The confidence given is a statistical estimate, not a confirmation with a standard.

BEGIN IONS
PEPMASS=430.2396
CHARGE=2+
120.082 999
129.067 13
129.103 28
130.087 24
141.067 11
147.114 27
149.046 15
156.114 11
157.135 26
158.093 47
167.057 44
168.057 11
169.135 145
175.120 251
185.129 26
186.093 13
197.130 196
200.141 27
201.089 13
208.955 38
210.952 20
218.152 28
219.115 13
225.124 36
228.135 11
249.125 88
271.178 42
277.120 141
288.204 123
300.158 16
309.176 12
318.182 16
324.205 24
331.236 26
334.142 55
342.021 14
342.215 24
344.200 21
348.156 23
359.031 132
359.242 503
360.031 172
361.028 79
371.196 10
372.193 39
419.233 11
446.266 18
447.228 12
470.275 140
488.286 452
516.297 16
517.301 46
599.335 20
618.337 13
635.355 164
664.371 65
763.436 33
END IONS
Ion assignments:
175.120: y1 +R
288.204: y2 +L
359.242: y3 +A
488.286: y4 +E
635.355: y5 +F
318.182: y5^2+
225.124: b2 +[Gln->pyro-Glu]-QL
372.193: b3 +F
158.093: y1-17
271.178: y2-17
342.215: y3-17
470.275: y4-18
309.176: y5-18^2+
197.130: a2
344.200: a3
157.135: int AL-28
185.129: int AL
201.089: int EA
249.125: int FE-28
277.120: int FE
348.156: int FEA
120.082: immonium F
Assignment: [Gln->pyro-Glu]-QLFEALR
Reliability: favoured
Next best: [Gln->pyro-Glu]-QLFEAIR [outside chance]
The I/L forms fit the peaks equally well.

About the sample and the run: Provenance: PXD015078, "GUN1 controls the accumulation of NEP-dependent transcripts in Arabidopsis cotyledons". The origin of the sample is Arabidopsis thaliana. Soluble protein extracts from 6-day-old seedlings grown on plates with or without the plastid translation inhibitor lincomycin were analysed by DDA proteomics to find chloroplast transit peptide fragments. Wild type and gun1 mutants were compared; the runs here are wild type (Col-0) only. Proteolysis: trypsin. Acquired on Q Exactive.